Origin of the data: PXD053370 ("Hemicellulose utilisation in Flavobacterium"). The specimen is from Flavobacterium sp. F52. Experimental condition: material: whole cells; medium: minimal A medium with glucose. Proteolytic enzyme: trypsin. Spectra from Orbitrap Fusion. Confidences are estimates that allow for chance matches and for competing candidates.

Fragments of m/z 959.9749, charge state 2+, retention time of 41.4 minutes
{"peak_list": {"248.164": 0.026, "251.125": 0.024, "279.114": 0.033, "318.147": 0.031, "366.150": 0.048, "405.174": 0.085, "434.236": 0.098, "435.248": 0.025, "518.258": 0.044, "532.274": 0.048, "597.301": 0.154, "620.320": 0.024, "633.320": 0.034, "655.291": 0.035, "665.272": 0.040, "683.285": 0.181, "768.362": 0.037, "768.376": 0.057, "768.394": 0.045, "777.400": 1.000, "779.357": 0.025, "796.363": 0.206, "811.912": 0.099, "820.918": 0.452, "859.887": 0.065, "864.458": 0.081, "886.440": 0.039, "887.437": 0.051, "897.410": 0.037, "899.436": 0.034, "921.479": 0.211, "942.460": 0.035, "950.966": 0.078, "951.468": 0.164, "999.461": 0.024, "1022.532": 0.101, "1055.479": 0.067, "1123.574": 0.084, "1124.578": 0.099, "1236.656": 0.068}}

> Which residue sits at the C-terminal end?
Lysine, symbol K.

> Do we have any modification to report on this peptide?
None to report.

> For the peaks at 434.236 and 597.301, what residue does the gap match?
Measured gap 163.065 versus residue mass 163.063: a match to tyrosine (Y).

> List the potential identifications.
1) FMSPGYLTTGPGIYWTK - 99%

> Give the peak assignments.
777.400 (y14++), 820.918 (y15++), 921.479 (y8), 796.363 (b7), 683.285 (b6), 951.468 (prec-NH3++), 597.301 (y4), 1022.532 (y9), 811.912 (y15-H2O++), 1124.578 (y10 isotope), 434.236 (y3), 405.174 (int(SPGY)), 1123.574 (y10), 864.458 (y7), 950.966 (prec-H2O++), 1236.656 (y11), 1055.479 (b10), 768.376 (a7), 366.150 (b3), 532.274 (int(PGYLT)), 768.394 (y14-H2O++), 665.272 (b6-H2O), 886.440 (y16++), 897.410 (b8), 655.291 (a6), 633.320 (int(PGYLTT)), 279.114 (b2), 248.164 (y2), 251.125 (a2)

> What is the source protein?
DUF3078 domain containing protein (BB050_01429, A0AAC9CYR5, Flavobacterium anhuiense), residues 165 to 181.

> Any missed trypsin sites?
Missed sites: 0.

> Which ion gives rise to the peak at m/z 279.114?
m/z 279.114 is assigned as b2, that is, the first 2 residues (FM), charge 1+.

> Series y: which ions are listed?
y2, y3, y4, y7, y8, y9, y10, y11, y14, y15 and y16.